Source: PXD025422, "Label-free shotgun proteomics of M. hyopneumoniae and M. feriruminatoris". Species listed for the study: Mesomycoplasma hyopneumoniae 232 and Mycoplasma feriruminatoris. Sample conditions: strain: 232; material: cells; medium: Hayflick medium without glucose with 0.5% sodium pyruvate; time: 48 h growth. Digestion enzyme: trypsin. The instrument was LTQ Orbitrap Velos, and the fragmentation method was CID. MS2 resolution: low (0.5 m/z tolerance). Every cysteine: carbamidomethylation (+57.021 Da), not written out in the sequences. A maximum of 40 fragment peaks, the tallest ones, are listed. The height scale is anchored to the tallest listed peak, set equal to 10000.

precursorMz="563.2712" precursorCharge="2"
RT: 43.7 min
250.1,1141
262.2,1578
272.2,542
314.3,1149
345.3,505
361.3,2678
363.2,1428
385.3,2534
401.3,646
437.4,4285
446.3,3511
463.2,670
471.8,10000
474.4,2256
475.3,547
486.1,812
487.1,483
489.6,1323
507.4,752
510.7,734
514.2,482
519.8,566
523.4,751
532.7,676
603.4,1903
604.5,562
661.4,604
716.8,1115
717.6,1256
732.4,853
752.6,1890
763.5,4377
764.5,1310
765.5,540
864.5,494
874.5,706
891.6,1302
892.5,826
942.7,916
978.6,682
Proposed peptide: FSQCEIVSR, very high, 99%
Modified residues: only the fixed ones | Precursor error: -0.5 ppm | Explained intensity: 50% | Order not shown by the fragments: S8-R9
Marked peaks:
y2	262.2
b3-H2O	345.3
y3	361.3
b3	363.2
y7-H2O 2+	437.4
y7 2+	446.3
y4	474.4
y4 iso1	475.3
b4	523.4
y5	603.4
y5 iso1	604.5
y6	763.5
y6 iso1	764.5
b7	864.5
y7-NH3	874.5
y7	891.6
y7 iso1	892.5
y8	978.6